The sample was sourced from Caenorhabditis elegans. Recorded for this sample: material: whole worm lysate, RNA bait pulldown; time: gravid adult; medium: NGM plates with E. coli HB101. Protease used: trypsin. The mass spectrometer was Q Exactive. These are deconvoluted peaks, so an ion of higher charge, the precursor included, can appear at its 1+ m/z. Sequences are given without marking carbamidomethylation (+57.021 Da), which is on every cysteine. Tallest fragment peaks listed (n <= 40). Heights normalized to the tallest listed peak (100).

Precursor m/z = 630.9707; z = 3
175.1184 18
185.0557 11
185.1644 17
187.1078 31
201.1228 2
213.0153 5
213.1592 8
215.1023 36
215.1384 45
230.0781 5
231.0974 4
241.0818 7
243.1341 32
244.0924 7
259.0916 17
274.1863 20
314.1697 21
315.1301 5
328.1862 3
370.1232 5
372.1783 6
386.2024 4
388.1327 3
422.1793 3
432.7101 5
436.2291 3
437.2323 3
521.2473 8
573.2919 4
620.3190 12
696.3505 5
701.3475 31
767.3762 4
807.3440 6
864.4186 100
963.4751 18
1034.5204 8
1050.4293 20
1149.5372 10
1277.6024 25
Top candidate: IEEELGADAVYAGHNFR
Conf.: secure, 99%
Modified residues: none
Elemental formula: C83H123N23O28
Calculated mass: 1889.8908 Da
Precursor error: -0.3 ppm
Explained intensity: 61%
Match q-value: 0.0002
Protein match: Enolase (enol-1, Q27527)
Protein positions: 414-430
Taxon: Caenorhabditis elegans
Order taken from the database: I1-E2, E4-L5, G6-A7, A12-G13, N15-F16
Interpreted peaks: y1 175.1184, a2 215.1384, int. EE-CO 231.0974, int. EE-H2O 241.0818, b2 243.1341, int. GAD 244.0924, int. EE 259.0916, int. GADA 315.1301, int. EEE-H2O 370.1232, b3 372.1783, int. EEE 388.1327, y7^2+ 432.7101, y3 436.2291, y4 573.2919, y6 701.3475, y7 864.4186, y8 963.4751, y9 1034.5204, y10 1149.5372, y12 1277.6024